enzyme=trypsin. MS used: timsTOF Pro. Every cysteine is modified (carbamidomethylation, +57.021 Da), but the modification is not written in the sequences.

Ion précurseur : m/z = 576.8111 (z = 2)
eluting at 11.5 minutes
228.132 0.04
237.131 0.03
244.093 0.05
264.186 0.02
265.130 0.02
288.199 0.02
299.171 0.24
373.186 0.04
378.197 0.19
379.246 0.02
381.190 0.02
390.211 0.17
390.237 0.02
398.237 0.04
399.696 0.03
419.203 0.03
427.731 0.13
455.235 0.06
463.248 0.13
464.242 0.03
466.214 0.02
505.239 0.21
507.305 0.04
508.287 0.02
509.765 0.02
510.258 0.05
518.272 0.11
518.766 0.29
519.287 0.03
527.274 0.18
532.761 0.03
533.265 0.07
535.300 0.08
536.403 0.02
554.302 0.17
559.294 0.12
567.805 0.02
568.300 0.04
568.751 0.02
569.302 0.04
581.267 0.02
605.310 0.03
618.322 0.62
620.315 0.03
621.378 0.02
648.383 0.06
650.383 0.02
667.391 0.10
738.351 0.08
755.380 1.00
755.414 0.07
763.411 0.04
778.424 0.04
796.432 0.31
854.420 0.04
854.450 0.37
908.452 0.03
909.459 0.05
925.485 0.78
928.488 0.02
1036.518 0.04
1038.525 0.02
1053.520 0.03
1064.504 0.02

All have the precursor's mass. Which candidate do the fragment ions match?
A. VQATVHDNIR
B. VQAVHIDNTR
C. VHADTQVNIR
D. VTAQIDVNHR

Candidate B.

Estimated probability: 0.99
Annotated peaks:
- y3, 390.21
- y4, 505.24
- y5, 618.32
- y6, 755.38
- y6^2, 378.20
- y7, 854.45
- y7^2, 427.73
- y8, 925.49
- y8^2, 463.25
- y9^2, 527.27
- b2, 228.13
- b3, 299.17
- b4, 398.24
- b5, 535.30
- b6, 648.38
- b7, 763.41
- y3-NH3, 373.19
- y6-NH3, 738.35
- y8-NH3, 908.45
- y9-NH3, 1036.52
- y9-NH3^2, 518.77
- b5-NH3, 518.27
- a5, 507.31
- precursor-H2O^2, 567.81
- precursor-NH3^2, 568.30